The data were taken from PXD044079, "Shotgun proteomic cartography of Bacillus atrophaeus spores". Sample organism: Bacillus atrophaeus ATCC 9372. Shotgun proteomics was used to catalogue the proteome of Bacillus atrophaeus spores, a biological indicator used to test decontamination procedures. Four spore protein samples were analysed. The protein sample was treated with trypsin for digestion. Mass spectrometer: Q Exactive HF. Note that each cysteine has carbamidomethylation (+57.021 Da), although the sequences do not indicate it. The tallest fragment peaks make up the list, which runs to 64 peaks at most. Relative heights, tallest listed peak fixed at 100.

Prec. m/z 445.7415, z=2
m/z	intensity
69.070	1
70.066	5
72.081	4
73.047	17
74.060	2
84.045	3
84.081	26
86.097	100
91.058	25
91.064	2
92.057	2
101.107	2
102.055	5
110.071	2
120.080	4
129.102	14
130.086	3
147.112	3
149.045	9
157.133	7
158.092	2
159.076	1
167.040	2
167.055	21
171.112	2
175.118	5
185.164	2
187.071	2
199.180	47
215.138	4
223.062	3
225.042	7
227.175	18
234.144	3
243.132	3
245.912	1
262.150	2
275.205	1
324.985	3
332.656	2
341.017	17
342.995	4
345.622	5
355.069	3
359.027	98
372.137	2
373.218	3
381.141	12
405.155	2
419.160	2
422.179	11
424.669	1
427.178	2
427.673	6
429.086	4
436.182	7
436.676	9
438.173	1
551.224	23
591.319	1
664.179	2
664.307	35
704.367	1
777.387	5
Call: LLIECSR (very high)
PTMs: only the fixed ones | Calculated mass: 889.4691 Da | Precursor mass error: -0.8 ppm | Explained intensity: 43% | Bond coverage: 6 of 6 | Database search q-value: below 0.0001 | From protein: Spore coat protein (Insoluble fraction) (BATR1942_03525, A0ABM5LV10) | Organism: Bacillus atrophaeus | Observed mass: 889.468 Da
Matched peaks:
mz,ion
84.045,Imm-E-H2O
86.097,Imm-L/I
102.055,Imm-E
158.092,y1-NH3
175.118,y1
199.180,a2
215.138,int IE-CO
227.175,b2
243.132,int IE
262.150,y2
332.656,y5++
405.155,y3-NH3
422.179,y3
551.224,y4
664.307,y5
777.387,y6